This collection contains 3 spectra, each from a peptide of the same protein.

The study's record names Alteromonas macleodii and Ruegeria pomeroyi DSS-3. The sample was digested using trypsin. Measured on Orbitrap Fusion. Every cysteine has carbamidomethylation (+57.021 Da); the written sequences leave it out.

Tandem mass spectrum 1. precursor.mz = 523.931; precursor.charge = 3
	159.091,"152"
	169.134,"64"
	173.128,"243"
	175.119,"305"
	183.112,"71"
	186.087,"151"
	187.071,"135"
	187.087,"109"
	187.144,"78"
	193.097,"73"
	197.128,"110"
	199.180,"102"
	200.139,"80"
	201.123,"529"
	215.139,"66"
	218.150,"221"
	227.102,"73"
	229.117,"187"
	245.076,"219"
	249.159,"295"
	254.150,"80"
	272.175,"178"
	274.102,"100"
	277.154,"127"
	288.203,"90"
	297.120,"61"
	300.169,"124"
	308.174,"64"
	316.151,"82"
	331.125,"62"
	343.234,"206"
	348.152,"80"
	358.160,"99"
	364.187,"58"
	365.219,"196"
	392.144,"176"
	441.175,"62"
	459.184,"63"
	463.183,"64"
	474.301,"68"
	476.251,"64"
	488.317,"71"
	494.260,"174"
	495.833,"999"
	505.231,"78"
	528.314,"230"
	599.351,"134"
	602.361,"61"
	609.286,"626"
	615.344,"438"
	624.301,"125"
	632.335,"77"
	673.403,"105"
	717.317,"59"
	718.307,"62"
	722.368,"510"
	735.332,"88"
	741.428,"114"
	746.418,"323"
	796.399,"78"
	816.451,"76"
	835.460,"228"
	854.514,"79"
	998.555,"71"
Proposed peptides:
1. IYSGEGQLIDEFAK (prob. 0.99)
Peak labels: y5 (609.286) | y2-NH3 (201.123) | y6 (722.368) | a2 (249.159) | y7 (835.460) | y2 (218.150) | y3 (365.219) | int. DEF (392.144) | y4 (494.260) | b2 (277.154) | int. SGE (274.102) | int. IDE (358.160) | b7 (735.332) | y2-H2O (200.139) | int. EFA (348.152) | int. IDEF (505.231) | y3++ (183.112) | int. DEFA (463.183) | y4-H2O (476.251) | int. SGEG (331.125) | b7-NH3 (718.307) | b7-H2O (717.317) | b3 (364.187)

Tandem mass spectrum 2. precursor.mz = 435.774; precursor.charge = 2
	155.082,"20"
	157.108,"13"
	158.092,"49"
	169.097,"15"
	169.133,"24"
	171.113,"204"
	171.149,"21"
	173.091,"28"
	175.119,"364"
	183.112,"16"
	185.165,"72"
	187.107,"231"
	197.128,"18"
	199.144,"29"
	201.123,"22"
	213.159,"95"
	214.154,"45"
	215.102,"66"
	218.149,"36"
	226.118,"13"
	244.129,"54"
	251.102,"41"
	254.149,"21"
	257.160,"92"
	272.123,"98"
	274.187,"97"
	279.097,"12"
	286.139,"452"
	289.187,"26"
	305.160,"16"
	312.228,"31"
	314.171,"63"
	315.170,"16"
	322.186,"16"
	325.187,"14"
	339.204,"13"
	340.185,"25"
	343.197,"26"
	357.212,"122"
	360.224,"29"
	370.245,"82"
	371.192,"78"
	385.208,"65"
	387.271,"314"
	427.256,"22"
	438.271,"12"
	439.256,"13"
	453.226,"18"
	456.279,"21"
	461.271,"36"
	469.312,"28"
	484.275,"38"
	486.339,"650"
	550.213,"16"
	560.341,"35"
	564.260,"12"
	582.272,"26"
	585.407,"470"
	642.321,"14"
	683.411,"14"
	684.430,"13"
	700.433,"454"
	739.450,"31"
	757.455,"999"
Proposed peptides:
1. LGDVVLVR (prob. 0.99)
Peak labels: y7 (757.455) | y4 (486.339) | y5 (585.407) | y6 (700.433) | b3 (286.139) | y1 (175.119) | y3 (387.271) | int. DV-CO (187.107) | b2 (171.113) | a4 (357.212) | int. GDV (272.123) | y2 (274.187) | int. VL (213.159) | y2-NH3 (257.160) | y3-NH3 (370.245) | int. GDVV (371.192) | int. VL-CO (185.165) | int. DV (215.102) | b4 (385.208) | int. DVV (314.171) | y1-NH3 (158.092) | b5 (484.275) | int. VVL (312.228) | y7-H2O (739.450) | int. VV (199.144) | y4-NH3 (469.312) | p-NH3++ (427.256) | int. VV-CO (171.149) | a5 (456.279) | y6-NH3 (683.411) | y1-H2O (157.108)

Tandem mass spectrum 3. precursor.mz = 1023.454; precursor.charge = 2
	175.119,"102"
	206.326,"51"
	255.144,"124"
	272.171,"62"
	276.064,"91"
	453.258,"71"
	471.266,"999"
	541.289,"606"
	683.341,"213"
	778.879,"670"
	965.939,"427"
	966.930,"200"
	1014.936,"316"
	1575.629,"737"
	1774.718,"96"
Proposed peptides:
1. DCVDCLSDRLEPDQAPR (prob. 0.99)
Peak labels: y4 (471.266) | b13 (1575.629) | y13++ (778.879) | y9++ (541.289) | y16++ (965.939) | p-NH3++ (1014.936) | y6 (683.341) | y2-NH3 (255.144) | y1 (175.119) | b15 (1774.718) | b2 (276.064) | y4-H2O (453.258) | y2 (272.171)

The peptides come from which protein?
Penicillin-binding protein 1A (mrca, Q5LQA6, Ruegeria pomeroyi).

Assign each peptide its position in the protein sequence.
IYSGEGQLIDEFAK (55-68), LGDVVLVR (410-417), DCVDCLSDRLEPDQAPR (613-629).

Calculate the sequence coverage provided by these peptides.
In residues: 39 of 828, or 5%.